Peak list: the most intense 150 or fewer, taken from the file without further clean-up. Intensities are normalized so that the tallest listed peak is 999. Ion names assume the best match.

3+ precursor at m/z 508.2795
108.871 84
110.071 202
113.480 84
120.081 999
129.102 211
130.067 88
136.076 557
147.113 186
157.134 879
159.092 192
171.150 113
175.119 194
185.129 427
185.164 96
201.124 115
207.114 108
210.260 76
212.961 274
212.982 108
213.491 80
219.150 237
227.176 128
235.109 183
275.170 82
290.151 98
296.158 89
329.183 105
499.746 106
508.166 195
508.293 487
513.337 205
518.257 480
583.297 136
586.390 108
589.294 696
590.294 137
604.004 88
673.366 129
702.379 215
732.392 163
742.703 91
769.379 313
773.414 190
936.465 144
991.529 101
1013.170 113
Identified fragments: imm(F) = 120.081, y1-H2O = 129.102, imm(Y) = 136.076, y1 = 147.113, a2 = 157.134, b2 = 185.129, y2-NH3 = 201.124, internal-AY-CO = 207.114, internal-LL = 227.176, internal-AY = 235.109, internal-AFA = 290.151, y3-NH3 = 329.183, y5 = 518.257, y6 = 589.294, y6+i = 590.294, y7 = 702.379, y8 = 773.414, y10 = 991.529
Ranking:
1. ALLAYAFALAGDQAK	99%
Elemental formula: C71H111N17O20
Calculated monoisotopic mass: 1521.8191 Da
Precursor mass error: -1.6 ppm
Intensity explained: 58%
Cleavages seen: 7 of 14
Protein match: Pregnancy zone protein (LOC506828, F1MJK3)
Residues: 1162-1176
Organism: Bos taurus
Observed mass: 1521.817 Da
Residues whose order the peaks leave open: A1-L2, L3-Y5, A6-F7, G11-A14

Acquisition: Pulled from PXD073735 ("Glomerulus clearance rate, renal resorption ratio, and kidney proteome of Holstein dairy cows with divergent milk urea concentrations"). Species of origin: Bos taurus. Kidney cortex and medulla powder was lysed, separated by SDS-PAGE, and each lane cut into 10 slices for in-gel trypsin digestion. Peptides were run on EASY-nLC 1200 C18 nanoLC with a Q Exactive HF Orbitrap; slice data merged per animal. Conditions of this sample: strain: German Holstein; material: kidney cortex and medulla; medium: total mixed ration, 15% crude protein. Protease used: trypsin. Instrument: Q Exactive HF.